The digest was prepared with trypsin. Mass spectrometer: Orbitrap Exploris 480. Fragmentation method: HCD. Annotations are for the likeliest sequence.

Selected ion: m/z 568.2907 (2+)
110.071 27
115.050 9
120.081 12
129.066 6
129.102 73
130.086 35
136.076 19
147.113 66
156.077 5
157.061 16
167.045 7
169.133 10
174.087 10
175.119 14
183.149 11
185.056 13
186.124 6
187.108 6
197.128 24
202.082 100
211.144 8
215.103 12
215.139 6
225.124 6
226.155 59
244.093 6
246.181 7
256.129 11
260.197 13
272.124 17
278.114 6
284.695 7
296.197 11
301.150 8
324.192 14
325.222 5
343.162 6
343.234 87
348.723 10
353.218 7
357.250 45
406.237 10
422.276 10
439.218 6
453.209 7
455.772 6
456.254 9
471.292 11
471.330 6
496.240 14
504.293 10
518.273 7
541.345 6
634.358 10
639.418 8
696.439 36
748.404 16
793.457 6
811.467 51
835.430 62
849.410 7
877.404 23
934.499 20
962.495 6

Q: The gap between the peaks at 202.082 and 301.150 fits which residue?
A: The separation is 99.068, consistent with valine (V) at residue mass 99.068.

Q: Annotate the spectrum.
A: 147.11 y1; 260.20 y2; 357.25 y3; 471.29 y4; 634.36 y5; 748.40 y6; 835.43 y7; 934.50 y8; 202.08 b2; 301.15 b3; 129.10 y1-H2O; 130.09 y1-NH3; 185.06 b2-NH3; 174.09 a2; 136.08 Y immonium

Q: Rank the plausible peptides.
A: SNVSNYNPIK
ID confidence: very high
Also possible: nothing close

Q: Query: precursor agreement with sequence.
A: Taking 568.2907 as the calculated m/z, the error equals -0.1 ppm.

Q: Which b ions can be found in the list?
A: b2 and b3.